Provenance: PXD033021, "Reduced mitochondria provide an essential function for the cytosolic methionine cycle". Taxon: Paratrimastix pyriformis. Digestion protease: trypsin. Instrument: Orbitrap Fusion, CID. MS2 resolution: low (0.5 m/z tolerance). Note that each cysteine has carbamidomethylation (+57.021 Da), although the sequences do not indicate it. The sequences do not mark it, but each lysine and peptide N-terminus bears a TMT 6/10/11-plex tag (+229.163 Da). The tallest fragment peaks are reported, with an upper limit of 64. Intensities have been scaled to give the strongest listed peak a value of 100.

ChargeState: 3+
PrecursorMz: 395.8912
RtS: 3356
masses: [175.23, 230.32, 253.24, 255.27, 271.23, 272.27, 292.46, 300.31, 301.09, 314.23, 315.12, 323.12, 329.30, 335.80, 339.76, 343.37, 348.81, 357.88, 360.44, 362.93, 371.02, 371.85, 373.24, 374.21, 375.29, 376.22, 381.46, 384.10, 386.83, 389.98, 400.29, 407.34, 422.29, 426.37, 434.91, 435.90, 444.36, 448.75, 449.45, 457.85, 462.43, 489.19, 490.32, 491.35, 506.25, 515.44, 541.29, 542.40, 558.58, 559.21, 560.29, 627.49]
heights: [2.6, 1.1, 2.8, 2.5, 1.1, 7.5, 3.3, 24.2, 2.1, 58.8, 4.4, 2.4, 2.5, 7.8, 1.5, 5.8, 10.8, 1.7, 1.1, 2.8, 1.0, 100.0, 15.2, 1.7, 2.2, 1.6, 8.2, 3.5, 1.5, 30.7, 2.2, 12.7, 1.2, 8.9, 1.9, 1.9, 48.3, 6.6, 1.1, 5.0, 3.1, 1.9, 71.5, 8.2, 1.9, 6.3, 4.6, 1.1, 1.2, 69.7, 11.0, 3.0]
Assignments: 175.23 = y1 | 272.27 = y2 | 314.23 = b3++ | 343.37 = b1 | 348.81 = y6++ | 371.85 = b4++ | 373.24 = y3 | 374.21 = y3 iso1 | 389.98 = precursor-H2O+++ | 407.34 = b5++ | 426.37 = y4-H2O | 444.36 = y4 | 457.85 = b6++ | 462.43 = a2 | 490.32 = b2 | 491.35 = b2 iso1 | 559.21 = y5 | 560.29 = y5 iso1 | 627.49 = b3
Likeliest peptide: LFHDATPR
Reliability: 99%
Formula: C51[13C]4H85N14[15N]O14
Calculated monoisotopic mass: 1184.6505 Da
Backbone bonds with an ion: 7 of 7
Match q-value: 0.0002
Protein: Coatomer subunit gamma (PAPYR_2264, A0ABQ8UPY7)
Protein's organism: Paratrimastix pyriformis
Neutral mass: 1184.652 Da